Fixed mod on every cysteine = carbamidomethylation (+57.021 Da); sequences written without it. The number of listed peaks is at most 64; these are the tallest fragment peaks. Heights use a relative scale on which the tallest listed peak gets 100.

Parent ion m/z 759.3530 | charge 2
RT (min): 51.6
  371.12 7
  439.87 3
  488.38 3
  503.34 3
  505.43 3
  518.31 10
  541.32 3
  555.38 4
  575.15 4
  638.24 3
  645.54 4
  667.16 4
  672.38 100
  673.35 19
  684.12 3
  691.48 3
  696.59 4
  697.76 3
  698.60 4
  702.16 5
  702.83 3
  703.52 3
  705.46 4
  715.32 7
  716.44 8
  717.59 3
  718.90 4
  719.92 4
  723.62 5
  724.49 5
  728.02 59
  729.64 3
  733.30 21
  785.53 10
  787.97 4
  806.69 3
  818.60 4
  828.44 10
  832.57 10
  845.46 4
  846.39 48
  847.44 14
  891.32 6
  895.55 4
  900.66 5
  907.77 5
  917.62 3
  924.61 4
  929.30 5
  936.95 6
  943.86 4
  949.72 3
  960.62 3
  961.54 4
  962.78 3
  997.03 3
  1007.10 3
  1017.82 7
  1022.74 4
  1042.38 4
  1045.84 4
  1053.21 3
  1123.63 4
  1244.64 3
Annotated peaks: 518.31 -> y4 | 672.38 -> y6 | 785.53 -> y7 | 733.30 -> b6 | 846.39 -> b7 | 715.32 -> b6-H2O | 828.44 -> b7-H2O | 673.35 -> y6 isotope | 847.44 -> b7 isotope
Top hit: (+27.99)-SISCQEIPGQQSR (confidence 80%); alternatively S(+27.99)ISCQEIPGQQSR (confidence 5%)
Positional isomers that this scan does not fully resolve.
Organism: Homo sapiens

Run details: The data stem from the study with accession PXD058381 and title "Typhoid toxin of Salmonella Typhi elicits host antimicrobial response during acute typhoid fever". The sample was prepared from Homo sapiens. The sample: material: blood plasma, immunodepleted of 14 abundant proteins. Digested with trypsin. The spectra come from LTQ Orbitrap Elite, and fragmentation was by CID. Fragment masses are of low resolution, good to about 0.5 m/z.